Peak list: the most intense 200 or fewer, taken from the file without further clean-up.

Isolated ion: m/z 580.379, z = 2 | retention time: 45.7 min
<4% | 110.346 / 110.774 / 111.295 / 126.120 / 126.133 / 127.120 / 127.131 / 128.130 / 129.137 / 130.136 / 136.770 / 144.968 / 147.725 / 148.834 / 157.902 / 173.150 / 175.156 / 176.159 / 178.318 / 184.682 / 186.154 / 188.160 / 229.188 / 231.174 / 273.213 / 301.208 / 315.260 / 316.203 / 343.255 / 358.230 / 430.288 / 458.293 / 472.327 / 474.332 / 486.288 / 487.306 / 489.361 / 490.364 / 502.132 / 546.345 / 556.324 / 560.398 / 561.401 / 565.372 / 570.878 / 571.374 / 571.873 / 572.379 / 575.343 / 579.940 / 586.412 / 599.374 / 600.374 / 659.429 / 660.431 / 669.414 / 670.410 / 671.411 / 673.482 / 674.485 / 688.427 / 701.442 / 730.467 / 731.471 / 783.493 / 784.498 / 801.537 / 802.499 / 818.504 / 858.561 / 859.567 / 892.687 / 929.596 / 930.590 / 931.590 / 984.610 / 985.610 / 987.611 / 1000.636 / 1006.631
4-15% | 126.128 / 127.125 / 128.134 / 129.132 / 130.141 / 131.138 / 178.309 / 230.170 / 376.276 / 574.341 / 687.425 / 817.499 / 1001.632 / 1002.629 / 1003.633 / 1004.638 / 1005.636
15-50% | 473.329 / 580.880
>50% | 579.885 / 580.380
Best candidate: (tmt)-LSGSLPK(tmt) 0.45; or (tmt)-ISGSIPK(tmt) 0.45
These differ only by I and L, which have the same mass.
Peak annotations (top candidate):
reporter: 126.120
reporter: 126.128
reporter: 126.133
reporter: 127.120
reporter: 127.125
reporter: 127.131
reporter: 128.130
reporter: 128.134
reporter: 129.132
reporter: 129.137
reporter: 130.136
reporter: 130.141
reporter: 131.138
tag ion: 230.170
tag ion 13C: 231.174
a1: 315.260
b1: 343.255
y1: 376.276
b2: 430.288
y2: 473.329
y2 13C: 474.332
b3: 487.306
a4: 546.345
b4-H2O: 556.324
prec-H2O++: 571.374
prec-H2O++ 13C: 571.873
prec-H2O++ 13C2: 572.379
b4: 574.341
b4 13C: 575.343
prec++: 580.380
prec++ 13C: 580.880
y3: 586.412
a5: 659.429
a5 13C: 660.431
b5-H2O: 669.414
b5: 687.425
b5 13C: 688.427
y5: 730.467
y5 13C: 731.471
y6: 817.499
y6 13C: 818.504
Further peaks fit a co-eluting peptide: (tmt)-AGQLALK(tmt) (2+), giving b2 358.230, b3 486.288, y2 489.361, y3 560.398, b4 599.374, b5 670.410, y4 673.482, b6 783.493, y5 801.537, y6 858.561

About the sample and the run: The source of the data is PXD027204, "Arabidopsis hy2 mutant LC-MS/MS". Sample origin: Arabidopsis thaliana. The sample: strain: Col-4; material: seedlings; genotype: wild type; medium: half-strength Murashige and Skoog, 1% sucrose, agar; fraction: 5. For digestion, trypsin was used. Data were collected with HCD fragmentation on Orbitrap Fusion Lumos.